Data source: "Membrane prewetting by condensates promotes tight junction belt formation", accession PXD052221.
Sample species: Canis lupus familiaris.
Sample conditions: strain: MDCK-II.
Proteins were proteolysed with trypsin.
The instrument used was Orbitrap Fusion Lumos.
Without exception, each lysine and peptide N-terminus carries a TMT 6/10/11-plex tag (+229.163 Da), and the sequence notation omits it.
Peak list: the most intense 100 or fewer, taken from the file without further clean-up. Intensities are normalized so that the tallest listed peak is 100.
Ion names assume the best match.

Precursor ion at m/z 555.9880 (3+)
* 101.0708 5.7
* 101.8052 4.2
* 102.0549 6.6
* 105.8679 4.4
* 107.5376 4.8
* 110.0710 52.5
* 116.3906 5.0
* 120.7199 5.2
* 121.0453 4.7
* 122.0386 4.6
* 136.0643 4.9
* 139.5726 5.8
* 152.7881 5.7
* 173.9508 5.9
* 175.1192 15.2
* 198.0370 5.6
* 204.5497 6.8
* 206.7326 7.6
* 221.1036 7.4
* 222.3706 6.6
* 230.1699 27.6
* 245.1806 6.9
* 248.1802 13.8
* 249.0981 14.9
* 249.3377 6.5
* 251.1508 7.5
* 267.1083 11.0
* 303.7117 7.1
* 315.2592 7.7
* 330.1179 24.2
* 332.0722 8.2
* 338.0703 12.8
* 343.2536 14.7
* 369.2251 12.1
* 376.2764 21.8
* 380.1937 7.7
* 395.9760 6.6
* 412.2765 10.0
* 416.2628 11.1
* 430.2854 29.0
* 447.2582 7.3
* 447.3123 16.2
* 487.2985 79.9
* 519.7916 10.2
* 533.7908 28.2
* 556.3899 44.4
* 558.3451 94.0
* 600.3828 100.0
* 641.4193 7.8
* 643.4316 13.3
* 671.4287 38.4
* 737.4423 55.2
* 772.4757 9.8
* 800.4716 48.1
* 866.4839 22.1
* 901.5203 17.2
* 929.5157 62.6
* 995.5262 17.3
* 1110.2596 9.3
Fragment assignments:
101.0708 → imm. Q
102.0549 → imm. E
110.0710 → imm. H
175.1192 → y1
230.1699 → intact tag
249.0981 → int. EH-H2O
251.1508 → int. HL
267.1083 → int. EH
315.2592 → a1
343.2536 → b1
369.2251 → y6^2
380.1937 → int. EHL
412.2765 → b2-H2O
416.2628 → y3
430.2854 → b2
487.2985 → y4
533.7908 → b7^2
558.3451 → b3
600.3828 → y5
643.4316 → a4
671.4287 → b4
737.4423 → y6
772.4757 → a5
800.4716 → b5
866.4839 → y7
901.5203 → a6
929.5157 → b6
995.5262 → y8
Rank 1: LSQLEEHLAQLR
Probability: 0.99
Lower-ranked matches: none
Modified residues: only the fixed ones; Calculated monoisotopic mass: 1664.9413 Da; Explained intensity: 74%; Residues the ladder does not order: Q10-L11